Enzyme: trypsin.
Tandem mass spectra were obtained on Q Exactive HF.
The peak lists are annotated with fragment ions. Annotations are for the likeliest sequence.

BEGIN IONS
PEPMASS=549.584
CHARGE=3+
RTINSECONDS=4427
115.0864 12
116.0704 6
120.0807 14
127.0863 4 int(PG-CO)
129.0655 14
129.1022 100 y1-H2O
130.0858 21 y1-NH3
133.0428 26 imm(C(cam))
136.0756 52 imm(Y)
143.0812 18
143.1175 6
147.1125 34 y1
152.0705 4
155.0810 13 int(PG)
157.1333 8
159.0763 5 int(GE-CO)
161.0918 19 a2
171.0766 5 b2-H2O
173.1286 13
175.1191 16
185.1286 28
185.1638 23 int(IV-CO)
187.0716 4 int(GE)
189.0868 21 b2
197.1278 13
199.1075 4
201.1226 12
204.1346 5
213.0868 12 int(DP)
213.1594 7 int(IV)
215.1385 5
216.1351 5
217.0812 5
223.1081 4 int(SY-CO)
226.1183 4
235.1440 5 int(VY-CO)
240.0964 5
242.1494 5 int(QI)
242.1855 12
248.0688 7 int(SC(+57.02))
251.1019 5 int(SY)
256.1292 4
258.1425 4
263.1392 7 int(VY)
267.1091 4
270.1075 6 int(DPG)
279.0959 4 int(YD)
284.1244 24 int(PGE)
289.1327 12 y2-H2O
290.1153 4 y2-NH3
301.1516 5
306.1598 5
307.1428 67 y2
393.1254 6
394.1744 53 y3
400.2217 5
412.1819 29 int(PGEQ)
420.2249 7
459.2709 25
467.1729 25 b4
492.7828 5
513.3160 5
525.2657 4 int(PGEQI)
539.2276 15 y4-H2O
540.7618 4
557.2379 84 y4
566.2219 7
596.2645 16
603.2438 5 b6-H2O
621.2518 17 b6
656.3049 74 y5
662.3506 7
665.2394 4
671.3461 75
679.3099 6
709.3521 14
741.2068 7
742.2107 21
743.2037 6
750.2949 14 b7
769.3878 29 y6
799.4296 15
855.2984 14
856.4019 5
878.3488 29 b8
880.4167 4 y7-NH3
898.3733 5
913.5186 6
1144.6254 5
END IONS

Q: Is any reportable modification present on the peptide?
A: Yes. The peptide carries the following: carbamidomethylation on C13.

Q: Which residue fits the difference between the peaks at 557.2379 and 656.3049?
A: A residue mass of 99.0684, that of valine (V), matches the observed gap of 99.0670.

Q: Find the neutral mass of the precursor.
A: Applying (m/z − 1.00728) × 3 yields 1645.730 Da.

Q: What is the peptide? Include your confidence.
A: TSYDPGEQIVYSC(+57.02)K (prob. 99%)

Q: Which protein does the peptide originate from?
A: Beta-2-glycoprotein 1 (Apoh, Q01339), residues 39 to 52 (not unique: other genes encoding it, 1).

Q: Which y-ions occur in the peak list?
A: y1, y2, y3, y4, y5 and y6.